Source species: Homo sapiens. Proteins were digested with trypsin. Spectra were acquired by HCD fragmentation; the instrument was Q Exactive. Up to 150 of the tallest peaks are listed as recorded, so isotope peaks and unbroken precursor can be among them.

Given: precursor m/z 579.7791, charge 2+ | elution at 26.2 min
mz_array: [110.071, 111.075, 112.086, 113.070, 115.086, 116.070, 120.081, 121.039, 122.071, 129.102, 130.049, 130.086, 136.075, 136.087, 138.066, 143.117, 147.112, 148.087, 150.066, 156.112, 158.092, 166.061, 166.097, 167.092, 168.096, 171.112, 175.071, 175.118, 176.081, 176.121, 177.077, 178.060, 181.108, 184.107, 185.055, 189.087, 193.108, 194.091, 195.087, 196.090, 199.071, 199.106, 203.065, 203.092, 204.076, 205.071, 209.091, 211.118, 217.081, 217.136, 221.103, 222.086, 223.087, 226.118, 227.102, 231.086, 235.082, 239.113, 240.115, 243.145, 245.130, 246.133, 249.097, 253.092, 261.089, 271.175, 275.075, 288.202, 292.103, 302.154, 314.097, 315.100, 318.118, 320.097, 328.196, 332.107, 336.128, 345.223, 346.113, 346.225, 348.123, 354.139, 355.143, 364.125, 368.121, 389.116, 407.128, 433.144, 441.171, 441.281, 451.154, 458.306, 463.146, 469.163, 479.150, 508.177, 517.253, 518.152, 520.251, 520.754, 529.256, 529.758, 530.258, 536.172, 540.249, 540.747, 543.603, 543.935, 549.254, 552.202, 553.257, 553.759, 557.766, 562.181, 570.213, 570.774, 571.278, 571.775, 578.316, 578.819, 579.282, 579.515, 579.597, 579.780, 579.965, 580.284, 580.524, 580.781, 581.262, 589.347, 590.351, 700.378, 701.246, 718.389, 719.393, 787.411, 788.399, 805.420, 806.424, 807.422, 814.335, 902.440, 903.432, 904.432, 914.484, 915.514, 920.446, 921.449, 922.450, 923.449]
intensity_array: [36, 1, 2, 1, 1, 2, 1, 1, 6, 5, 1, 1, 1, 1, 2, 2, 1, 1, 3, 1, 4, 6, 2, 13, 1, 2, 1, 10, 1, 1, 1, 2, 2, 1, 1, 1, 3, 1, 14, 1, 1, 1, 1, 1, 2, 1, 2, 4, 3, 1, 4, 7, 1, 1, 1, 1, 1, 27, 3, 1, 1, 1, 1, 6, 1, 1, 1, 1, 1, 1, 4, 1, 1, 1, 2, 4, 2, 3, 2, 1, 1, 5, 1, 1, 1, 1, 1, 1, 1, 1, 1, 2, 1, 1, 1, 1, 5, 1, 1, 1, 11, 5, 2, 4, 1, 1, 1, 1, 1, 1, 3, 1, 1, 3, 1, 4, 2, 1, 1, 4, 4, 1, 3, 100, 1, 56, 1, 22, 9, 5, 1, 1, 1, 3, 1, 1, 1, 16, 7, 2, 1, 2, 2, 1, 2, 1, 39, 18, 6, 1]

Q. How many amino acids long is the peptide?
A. Number of residues: 10.

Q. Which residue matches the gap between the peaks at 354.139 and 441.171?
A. That is a gap of 87.032, so it matches serine (S) (residue mass 87.032).

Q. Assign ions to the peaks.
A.
| m/z | ion |
|---|---|
| 175.118 | y1 +R |
| 288.202 | y2 +L |
| 345.223 | y3 +G |
| 458.306 | y4 +L |
| 589.347 | y5 +M |
| 718.389 | y6 +E |
| 805.420 | y7 +S |
| 920.446 | y8 +D |
| 529.256 | y9++ +H |
| 239.113 | b2 +TH |
| 354.139 | b3 +D |
| 441.171 | b4 +S |
| 570.213 | b5 +E |
| 701.246 | b6 +M |
| 814.335 | b7 +L |
| 158.092 | y1-NH3 |
| 271.175 | y2-NH3 |
| 328.196 | y3-NH3 |
| 441.281 | y4-NH3 |
| 700.378 | y6-H2O |
| 787.411 | y7-H2O |
| 788.399 | y7-NH3 |
| 902.440 | y8-H2O |
| 520.251 | y9-H2O++ |
| 221.103 | b2-H2O |
| 336.128 | b3-H2O |
| 552.202 | b5-H2O |
| 211.118 | a2 |
| 570.774 | p-H2O++ |
| 579.780 | p++ |
| 143.117 | internal LG-CO |
| 171.112 | internal LG |
| 175.071 | internal DS-CO |
| 185.055 | internal DS-H2O |
| 189.087 | internal SE-CO |
| 199.071 | internal SE-H2O |
| 203.065 | internal DS |
| 217.081 | internal SE |
| 217.136 | internal ML-CO |
| 245.130 | internal ML |
| 253.092 | internal HD |
| 261.089 | internal EM |
| 302.154 | internal MLG |
| 314.097 | internal DSE-H2O |
| 332.107 | internal DSE |
| 348.123 | internal SEM |
| 463.146 | internal DSEM |
| 469.163 | internal HDSE |
| 110.071 | immonium H |
| 112.086 | immonium R-NH3 |
| 111.075 | immonium H M+1 |
| 176.121 | y1 M+1 |
| 240.115 | b2 M+1 |
| 315.100 | internal DSE-H2O M+1 |
| 346.225 | y3 M+1 |
| 355.143 | b3 M+1 |
| 520.754 | y9-H2O++ M+1 |
| 529.758 | y9++ M+1 |
| 530.258 | y9++ M+2 |
| 571.278 | p-H2O++ M+1 |
| 571.775 | p-H2O++ M+2 |
| 580.284 | p++ M+1 |
| 580.781 | p++ M+2 |
| 590.351 | y5 M+1 |
| 719.393 | y6 M+1 |
| 806.424 | y7 M+1 |
| 807.422 | y7 M+2 |
| 921.449 | y8 M+1 |
| 922.450 | y8 M+2 |
| 923.449 | y8 M+3 |

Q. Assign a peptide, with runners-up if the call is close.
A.
#1 THDSEMLGLR | secure, 99%

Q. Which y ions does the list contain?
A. y1, y2, y3, y4, y5, y6, y7, y8 and y9.

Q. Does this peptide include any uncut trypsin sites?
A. No missed sites.